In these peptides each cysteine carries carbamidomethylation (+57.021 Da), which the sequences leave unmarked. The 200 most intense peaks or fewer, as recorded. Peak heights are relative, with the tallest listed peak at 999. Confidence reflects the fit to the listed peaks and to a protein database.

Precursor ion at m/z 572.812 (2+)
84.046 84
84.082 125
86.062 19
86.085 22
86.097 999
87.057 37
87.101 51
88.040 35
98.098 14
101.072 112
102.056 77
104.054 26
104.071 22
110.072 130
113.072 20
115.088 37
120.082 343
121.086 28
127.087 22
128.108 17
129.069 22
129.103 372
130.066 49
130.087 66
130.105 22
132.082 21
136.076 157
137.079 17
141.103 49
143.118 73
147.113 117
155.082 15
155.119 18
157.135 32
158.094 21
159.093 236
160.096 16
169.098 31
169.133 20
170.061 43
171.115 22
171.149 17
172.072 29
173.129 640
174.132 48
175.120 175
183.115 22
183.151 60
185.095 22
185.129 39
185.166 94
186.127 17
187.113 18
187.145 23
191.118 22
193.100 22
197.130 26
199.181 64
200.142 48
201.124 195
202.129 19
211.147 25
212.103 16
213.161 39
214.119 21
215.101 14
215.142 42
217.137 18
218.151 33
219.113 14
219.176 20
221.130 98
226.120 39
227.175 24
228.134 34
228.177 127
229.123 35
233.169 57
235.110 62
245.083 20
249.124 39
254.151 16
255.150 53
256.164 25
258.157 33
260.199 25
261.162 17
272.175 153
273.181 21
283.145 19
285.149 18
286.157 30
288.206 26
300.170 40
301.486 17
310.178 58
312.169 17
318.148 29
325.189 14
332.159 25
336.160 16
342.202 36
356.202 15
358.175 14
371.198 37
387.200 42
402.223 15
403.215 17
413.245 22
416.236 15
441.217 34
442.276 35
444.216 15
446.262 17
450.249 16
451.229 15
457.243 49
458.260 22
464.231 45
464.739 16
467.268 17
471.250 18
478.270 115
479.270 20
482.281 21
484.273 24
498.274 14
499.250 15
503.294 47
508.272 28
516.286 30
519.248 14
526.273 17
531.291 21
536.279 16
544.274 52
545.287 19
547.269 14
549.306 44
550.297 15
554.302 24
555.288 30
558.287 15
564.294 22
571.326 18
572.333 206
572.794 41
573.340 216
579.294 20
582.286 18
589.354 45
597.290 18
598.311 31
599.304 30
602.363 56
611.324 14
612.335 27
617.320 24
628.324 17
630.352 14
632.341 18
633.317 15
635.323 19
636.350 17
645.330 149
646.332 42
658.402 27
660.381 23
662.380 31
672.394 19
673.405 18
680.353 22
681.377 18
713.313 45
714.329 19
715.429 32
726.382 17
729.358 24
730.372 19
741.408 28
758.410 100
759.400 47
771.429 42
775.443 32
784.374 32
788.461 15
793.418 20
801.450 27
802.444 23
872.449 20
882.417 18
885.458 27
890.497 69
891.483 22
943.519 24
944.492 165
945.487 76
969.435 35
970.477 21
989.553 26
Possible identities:
  TVWITSFYK (prob. 0.99)
Modified residues: none
Chemical formula: C57H81N11O14
Monoisotopic mass: 1143.5964 Da
Matched intensity: 47%
Cleavages seen: 7 of 8
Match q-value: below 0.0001
Neutral mass: 1143.609 Da
Fragment ions:
86.097: imm. L/I
173.129: a2
129.103: y1-18
120.082: imm. F
159.093: imm. W
201.124: b2
944.492: y7
136.076: imm. Y
272.175: int(WI-28)
645.330: y5
84.082: imm. K-17
147.113: y1
758.410: y6
945.487: y7 13C
130.087: y1-17
235.110: int(SF)
310.178: y2
544.274: y4
87.101: imm. L/I 13C
457.243: y3
174.132: a2 13C
464.231: y7-17^2+
387.200: b3
646.332: y5 13C
215.142: int(IT)
300.170: int(WI)
371.198: y6-17^2+
286.157: int(VW)
121.086: imm. F 13C
197.130: int(IT-18)
187.145: int(IT-28)
183.115: b2-18
130.105: y1-18 13C
564.294: p-17^2+
273.181: int(WI-28) 13C
482.281: b4-18
202.129: b2 13C
526.273: y4-18
137.079: imm. Y 13C
160.096: imm. W 13C

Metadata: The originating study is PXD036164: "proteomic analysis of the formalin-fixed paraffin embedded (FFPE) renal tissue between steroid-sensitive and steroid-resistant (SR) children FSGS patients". Biological source: Homo sapiens. Experimental condition: material: kidney biopsy, formalin-fixed paraffin-embedded; clinical group: focal segmental glomerulosclerosis (children). Proteolysis was carried out with trypsin. Mass spectrometer Q Exactive HF, fragmentation HCD.